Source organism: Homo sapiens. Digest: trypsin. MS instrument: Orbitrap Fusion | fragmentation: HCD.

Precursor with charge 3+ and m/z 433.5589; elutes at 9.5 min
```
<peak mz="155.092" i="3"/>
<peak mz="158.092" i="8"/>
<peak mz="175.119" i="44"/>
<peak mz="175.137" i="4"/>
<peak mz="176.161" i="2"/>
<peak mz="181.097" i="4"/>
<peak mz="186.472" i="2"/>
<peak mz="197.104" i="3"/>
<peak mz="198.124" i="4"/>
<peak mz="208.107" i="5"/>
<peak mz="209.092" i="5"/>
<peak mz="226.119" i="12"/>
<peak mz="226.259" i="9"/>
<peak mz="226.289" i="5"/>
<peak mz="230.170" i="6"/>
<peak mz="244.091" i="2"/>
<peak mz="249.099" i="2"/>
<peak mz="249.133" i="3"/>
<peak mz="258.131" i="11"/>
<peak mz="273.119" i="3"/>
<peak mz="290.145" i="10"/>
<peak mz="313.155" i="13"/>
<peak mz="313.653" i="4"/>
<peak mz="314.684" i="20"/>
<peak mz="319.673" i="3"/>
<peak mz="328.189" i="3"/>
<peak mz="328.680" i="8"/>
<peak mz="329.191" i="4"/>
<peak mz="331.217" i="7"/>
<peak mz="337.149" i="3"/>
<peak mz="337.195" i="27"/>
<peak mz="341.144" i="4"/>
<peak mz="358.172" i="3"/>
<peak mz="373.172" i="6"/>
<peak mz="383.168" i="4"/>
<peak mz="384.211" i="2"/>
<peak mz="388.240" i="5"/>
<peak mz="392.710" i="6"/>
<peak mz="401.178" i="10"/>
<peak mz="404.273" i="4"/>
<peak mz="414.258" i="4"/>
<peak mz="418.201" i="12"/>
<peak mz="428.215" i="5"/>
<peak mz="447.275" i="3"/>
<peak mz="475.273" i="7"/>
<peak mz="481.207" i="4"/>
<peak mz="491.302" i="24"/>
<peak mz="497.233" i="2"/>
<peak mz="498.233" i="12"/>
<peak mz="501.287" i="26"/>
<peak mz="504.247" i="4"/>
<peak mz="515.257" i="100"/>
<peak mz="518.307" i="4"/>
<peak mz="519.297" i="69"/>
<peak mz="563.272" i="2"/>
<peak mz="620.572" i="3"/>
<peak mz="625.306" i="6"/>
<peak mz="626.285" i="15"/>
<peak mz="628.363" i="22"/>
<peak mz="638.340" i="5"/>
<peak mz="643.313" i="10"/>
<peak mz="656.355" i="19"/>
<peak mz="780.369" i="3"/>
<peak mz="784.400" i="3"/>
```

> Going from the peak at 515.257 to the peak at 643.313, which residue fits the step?
With a residue mass of 128.059, glutamine (Q) matches the gap of 128.056.

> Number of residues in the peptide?
It has 9 residues.

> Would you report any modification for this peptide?
Yes. Mods: a TMT 6/10/11-plex tag on the N-terminus.

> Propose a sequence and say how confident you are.
(tmt)-TTSHQPQDR (confidence 0.99)

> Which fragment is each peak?
y1+ 175.119 | y2+ 290.145 | y3+ 418.201 | y4+ 515.257 | y4++ 258.131 | y5+ 643.313 | y6+ 780.369 | b1+ 331.217 | b3+ 519.297 | b4+ 656.355 | b4++ 328.680 | b5++ 392.710 | y1-NH3+ 158.092 | y2-NH3+ 273.119 | y3-NH3+ 401.178 | y4-NH3+ 498.233 | y5-H2O+ 625.306 | y5-NH3+ 626.285 | y5-H2O++ 313.155 | b2-H2O+ 414.258 | b3-H2O+ 501.287 | b4-H2O+ 638.340 | b4-H2O++ 319.673 | a2+ 404.273 | a3+ 491.302 | a4+ 628.363 | QP-CO internal 198.124 | QP internal 226.119 | QD internal 244.091 | PQD internal 341.144 | tag ion 230.170

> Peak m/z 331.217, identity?
m/z 331.217 is labelled b1+, which refers to the first residue (T), charge 1+.

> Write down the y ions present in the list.
y1, y2, y3, y4, y5 and y6.

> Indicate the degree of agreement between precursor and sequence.
m/z (calc) = 433.5599; error = -2.2 ppm.

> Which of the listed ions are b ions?
b1, b3, b4 and b5.